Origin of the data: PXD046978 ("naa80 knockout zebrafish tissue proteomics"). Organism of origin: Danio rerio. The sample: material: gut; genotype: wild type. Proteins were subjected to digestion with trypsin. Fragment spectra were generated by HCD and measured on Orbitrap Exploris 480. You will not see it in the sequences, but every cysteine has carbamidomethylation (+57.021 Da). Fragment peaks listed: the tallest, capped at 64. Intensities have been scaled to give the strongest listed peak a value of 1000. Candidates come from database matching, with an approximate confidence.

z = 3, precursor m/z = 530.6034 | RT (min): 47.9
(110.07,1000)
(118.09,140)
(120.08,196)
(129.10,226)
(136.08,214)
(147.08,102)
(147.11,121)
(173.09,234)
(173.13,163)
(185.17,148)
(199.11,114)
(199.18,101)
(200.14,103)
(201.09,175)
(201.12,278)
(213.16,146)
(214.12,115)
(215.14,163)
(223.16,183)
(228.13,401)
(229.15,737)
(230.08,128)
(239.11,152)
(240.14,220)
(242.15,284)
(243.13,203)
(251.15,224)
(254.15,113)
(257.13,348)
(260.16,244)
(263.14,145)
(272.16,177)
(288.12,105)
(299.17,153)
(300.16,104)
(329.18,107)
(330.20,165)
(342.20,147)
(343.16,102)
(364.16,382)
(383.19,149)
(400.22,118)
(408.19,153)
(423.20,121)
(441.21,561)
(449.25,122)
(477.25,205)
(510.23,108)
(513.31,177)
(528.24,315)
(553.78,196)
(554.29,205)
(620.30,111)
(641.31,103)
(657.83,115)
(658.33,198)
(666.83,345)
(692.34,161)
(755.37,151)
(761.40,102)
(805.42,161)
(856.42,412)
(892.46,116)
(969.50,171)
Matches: {"GSIPEHITNLSPSHT": "99%"}
Formula: C68H108N20O24
Precursor mass error: +2.4 ppm
Explained intensity: 40%
Bond coverage: 8 of 14
Neutral mass: 1588.788 Da
Specificity: one end was not made by the enzyme
Peak annotations: imm H at 110.07, y2-H2O at 239.11, b3-H2O at 240.14, y2 at 257.13, internal ITN at 329.18, internal PEH at 364.16, y4-H2O at 423.20, y4 at 441.21, internal IPEH at 477.25, y5-H2O at 510.23, y5 at 528.24, y10²⁺ at 553.78, y10²⁺ M+1 at 554.29, y12-H2O²⁺ at 657.83, y12²⁺ at 666.83, internal PEHITN at 692.34, y7 at 755.37, y8 at 856.42, y9 at 969.50